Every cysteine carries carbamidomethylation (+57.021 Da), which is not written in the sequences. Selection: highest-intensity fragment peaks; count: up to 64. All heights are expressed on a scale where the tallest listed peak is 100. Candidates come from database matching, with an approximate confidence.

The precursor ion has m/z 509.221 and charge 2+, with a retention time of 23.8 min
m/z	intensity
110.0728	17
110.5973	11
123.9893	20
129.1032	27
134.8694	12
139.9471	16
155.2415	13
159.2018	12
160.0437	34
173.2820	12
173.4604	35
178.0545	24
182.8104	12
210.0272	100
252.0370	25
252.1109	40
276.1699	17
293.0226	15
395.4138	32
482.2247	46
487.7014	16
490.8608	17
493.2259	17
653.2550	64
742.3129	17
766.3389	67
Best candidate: GGHLCSCAR
Assignment confidence: good
Other candidates: none in contention
Modified residues: only the fixed ones; Monoisotopic mass: 1016.4280 Da; Bonds covered: 3 of 8; Observed mass: 1016.427 Da; Stretches of unproven order: G1-H3, S6-R9
Peaks accounted for: 110.0728 is immonium H, 252.1109 is b3, 493.2259 is y4, 653.2550 is y5, 766.3389 is y6

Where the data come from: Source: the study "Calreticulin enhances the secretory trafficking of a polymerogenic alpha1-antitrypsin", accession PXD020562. Sample: Homo sapiens. Sample conditions: strain: Huh7.5; material: hepatoma cells; treatment: transfected with eYFP-ATZ; extract: GFP-Trap pull-down of eYFP-ATZ. Proteolytic enzyme: trypsin. Fragmentation was done with HCD.